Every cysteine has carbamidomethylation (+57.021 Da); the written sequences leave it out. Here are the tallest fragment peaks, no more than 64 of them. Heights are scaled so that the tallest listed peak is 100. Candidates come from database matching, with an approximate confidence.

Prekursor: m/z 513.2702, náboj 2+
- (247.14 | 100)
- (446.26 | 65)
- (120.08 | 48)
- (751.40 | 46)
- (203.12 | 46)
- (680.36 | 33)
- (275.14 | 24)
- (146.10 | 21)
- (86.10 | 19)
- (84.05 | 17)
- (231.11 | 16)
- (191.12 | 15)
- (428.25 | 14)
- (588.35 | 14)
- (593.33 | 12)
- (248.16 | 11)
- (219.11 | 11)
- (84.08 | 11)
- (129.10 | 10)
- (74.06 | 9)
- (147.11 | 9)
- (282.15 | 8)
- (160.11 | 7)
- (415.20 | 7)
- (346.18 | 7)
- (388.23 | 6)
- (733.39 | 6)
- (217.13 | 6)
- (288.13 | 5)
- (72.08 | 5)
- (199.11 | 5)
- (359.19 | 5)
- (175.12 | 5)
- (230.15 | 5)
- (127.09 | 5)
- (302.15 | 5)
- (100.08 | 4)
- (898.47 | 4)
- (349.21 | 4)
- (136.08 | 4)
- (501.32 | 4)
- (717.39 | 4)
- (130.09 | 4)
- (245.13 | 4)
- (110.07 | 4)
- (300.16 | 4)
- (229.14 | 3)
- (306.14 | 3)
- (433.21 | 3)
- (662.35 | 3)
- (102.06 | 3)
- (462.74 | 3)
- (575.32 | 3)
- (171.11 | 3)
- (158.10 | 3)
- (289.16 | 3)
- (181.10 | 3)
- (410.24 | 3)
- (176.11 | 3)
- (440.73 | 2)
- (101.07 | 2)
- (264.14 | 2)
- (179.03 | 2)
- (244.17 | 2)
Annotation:
147.11  y1
248.16  y2
349.21  y3
446.26  y4
593.33  y5
680.36  y6
751.40  y7
898.47  y8
275.14  b2
346.18  b3
433.21  b4
129.10  y1-H2O
130.09  y1-NH3
230.15  y2-H2O
428.25  y4-H2O
575.32  y5-H2O
662.35  y6-H2O
733.39  y7-H2O
440.73  y8-H2O²⁺
415.20  b4-H2O
100.08  a1
247.14  a2
171.11  internal-PT-CO
181.10  internal-PT-H2O
191.12  internal-FA-CO
199.11  internal-PT
217.13  internal-FP-CO
219.11  internal-FA
245.13  internal-FP
282.15  internal-PTT-H2O
288.13  internal-FAS-H2O
300.16  internal-PTT
306.14  internal-FAS
74.06  immonium T
84.08  immonium K-NH3
120.08  immonium F
Ranked matches:
  (+26.02)-TFASFPTTK: high, 85%
PTMs: an acetaldehyde adduct on the N-terminus
Share of listed intensity explained: 70%
Bonds covered: 8 of 8
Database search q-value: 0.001
Precursor neutral mass: 1024.526 Da
Order not fixed by the main ion series: none

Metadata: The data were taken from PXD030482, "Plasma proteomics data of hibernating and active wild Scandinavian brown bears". Sample source (organism): Ursus arctos arctos. The sample: material: blood plasma (EDTA); extract: 50K MWCO filter permeate. Digested with trypsin. Spectra were recorded on Q Exactive HF using HCD fragmentation.